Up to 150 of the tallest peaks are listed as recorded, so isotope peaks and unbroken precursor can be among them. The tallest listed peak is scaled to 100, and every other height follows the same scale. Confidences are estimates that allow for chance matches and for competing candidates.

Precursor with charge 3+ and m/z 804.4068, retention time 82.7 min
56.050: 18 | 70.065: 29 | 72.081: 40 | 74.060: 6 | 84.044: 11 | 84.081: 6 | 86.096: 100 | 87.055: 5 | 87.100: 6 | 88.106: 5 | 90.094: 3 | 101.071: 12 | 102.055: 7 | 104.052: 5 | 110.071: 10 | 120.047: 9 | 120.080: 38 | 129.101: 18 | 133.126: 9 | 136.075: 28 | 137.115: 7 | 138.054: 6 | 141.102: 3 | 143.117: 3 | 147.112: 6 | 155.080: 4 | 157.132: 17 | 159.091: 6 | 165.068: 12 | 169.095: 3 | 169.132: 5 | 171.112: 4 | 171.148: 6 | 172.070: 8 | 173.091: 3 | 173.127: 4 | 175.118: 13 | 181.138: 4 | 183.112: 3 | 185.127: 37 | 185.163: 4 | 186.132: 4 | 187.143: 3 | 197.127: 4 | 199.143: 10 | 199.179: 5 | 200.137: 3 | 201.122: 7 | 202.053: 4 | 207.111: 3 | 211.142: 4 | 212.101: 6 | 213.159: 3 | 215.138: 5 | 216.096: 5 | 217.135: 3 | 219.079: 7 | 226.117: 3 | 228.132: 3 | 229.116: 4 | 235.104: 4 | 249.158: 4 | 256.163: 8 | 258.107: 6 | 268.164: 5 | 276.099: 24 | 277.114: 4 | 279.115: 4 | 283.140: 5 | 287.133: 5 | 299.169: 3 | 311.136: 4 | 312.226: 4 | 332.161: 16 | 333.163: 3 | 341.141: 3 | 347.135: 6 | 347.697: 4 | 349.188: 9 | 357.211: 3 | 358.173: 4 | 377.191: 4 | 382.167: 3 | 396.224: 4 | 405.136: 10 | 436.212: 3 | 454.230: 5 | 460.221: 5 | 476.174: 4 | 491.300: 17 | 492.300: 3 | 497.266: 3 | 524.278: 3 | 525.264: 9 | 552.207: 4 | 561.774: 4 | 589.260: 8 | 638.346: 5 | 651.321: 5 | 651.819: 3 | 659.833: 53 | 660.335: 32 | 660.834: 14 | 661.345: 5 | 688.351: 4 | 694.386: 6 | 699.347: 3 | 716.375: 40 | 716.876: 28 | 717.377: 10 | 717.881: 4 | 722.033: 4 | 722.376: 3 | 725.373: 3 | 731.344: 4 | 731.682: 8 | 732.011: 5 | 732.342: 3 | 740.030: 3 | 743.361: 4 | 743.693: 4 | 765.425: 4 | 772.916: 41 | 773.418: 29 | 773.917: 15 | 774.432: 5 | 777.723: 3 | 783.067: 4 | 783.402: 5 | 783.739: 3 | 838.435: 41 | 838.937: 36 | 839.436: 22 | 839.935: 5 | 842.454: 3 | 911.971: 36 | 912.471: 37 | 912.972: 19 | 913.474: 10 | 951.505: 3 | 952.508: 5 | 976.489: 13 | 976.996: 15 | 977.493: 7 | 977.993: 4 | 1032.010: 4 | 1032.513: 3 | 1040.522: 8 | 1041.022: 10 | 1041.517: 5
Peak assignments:
- imm(P), 70.065
- imm(V), 72.081
- imm(E-H2O), 84.044
- imm(L/I), 86.096
- imm(N), 87.055
- imm(L/I) M+1, 87.100
- imm(Q), 101.071
- imm(E), 102.055
- imm(M), 104.052
- imm(F), 120.080
- a2, 157.132
- int PV-CO, 169.132
- y1, 175.118
- b2, 185.127
- b2 M+1, 186.132
- int PV, 197.127
- int LP, 211.142
- int AM(ox), 219.079
- int VGA, 228.132
- int QE, 258.107
- b3-CH4SO, 268.164
- int M(ox)Q, 276.099
- int EF, 277.114
- int FM, 279.115
- int VGAA, 299.169
- b3, 332.161
- b3 M+1, 333.163
- int AM(ox)Q, 347.135
- y3, 377.191
- b4-CH4SO, 396.224
- b4, 460.221
- int AM(ox)QE, 476.174
- b5-CH4SO, 525.264
- int M(ox)QEF, 552.207
- y10(2+), 561.774
- b5, 589.260
- y12-NH3(2+), 651.321
- y12-NH3(2+) M+1, 651.819
- y12(2+), 659.833
- y12(2+) M+1, 660.335
- y12(2+) M+2, 660.834
- y13(2+), 716.375
- y13(2+) M+1, 716.876
- y13(2+) M+2, 717.377
- y13(2+) M+3, 717.881
- y14(2+), 772.916
- y14(2+) M+1, 773.418
- y14(2+) M+2, 773.917
- precursor-CH4SO(3+), 783.067
- precursor-CH4SO(3+) M+1, 783.402
- precursor-CH4SO(3+) M+2, 783.739
- y15(2+), 838.435
- y15(2+) M+1, 838.937
- y15(2+) M+2, 839.436
- y15(2+) M+3, 839.935
- y16(2+), 911.971
- y16(2+) M+1, 912.471
- y16(2+) M+2, 912.972
- y16(2+) M+3, 913.474
- y17(2+), 976.489
- y17(2+) M+1, 976.996
- y17(2+) M+2, 977.493
- y17(2+) M+3, 977.993
- y18-NH3(2+), 1032.010
- y18-NH3(2+) M+1, 1032.513
- y18(2+), 1040.522
- y18(2+) M+1, 1041.022
- y18(2+) M+2, 1041.517
Peptide call: LAM(ox)QEFMILPVGAANFREAMR (very strong)
Theoretical neutral mass: 2410.1960 Da
Source protein: Alpha-enolase (ENO1, P06733)
Organism: Homo sapiens
Precursor neutral mass: 2410.199 Da
Order not fixed by the main ion series: L1-A2, P10-V11, G12-E18, A19-M20

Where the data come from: Sample organism: Homo sapiens. Sample conditions: strain: U2OS; material: cells; method: SILAC labelling, Q Exactive. Proteolysis was carried out with trypsin. Which fragmentation method? HCD.